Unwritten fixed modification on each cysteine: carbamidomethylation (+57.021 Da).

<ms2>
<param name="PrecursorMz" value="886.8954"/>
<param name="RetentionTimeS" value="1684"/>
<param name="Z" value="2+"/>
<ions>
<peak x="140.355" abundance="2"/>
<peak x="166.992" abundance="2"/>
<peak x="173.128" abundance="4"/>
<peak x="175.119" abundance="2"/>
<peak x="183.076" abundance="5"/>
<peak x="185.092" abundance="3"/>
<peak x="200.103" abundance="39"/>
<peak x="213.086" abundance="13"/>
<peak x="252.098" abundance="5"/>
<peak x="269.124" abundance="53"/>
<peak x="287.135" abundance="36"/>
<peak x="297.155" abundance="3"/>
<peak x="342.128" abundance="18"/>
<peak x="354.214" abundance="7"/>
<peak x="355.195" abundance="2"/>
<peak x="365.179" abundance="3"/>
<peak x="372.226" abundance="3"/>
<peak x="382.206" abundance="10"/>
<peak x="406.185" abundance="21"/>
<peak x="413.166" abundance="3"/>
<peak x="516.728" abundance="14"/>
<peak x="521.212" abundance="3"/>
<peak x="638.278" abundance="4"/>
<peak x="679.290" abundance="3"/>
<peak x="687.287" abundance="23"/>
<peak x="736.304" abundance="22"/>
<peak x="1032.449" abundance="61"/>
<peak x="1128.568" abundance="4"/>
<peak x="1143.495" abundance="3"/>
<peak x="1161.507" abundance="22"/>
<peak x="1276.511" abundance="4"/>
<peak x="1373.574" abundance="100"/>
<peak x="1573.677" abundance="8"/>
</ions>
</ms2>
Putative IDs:
#1 AQSLPDEPAQGSADACR [99%]
Calculated mass: 1771.7795 Da | Intensity explained: 88% | Bonds covered: 9 of 16 | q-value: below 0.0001 | Source protein: UBX domain-containing protein (PANT1444_LOCUS17019, A0A7S0F6F2) | Location: 55-71 | Precursor neutral mass: 1771.776 Da
Matched peaks:
1373.574 → y13
1032.449 → y10
269.124 → b3-H2O
200.103 → b2
287.135 → b3
687.287 → y13++
736.304 → y7
406.185 → y3
342.128 → int(PDE)
516.728 → y10++
213.086 → int(PD)
382.206 → b4-H2O
1573.677 → y15
183.076 → b2-NH3
638.278 → int(PDEPAQ)
1276.511 → y12
297.155 → int(PAQ)
413.166 → int(DEPA)
185.092 → int(PD-CO)
521.212 → y4
175.119 → y1

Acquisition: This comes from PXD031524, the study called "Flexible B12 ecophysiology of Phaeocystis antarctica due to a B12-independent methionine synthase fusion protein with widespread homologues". The sample was sourced from Phaeocystis antarctica. Cleaved with trypsin. Instrument | Q Exactive.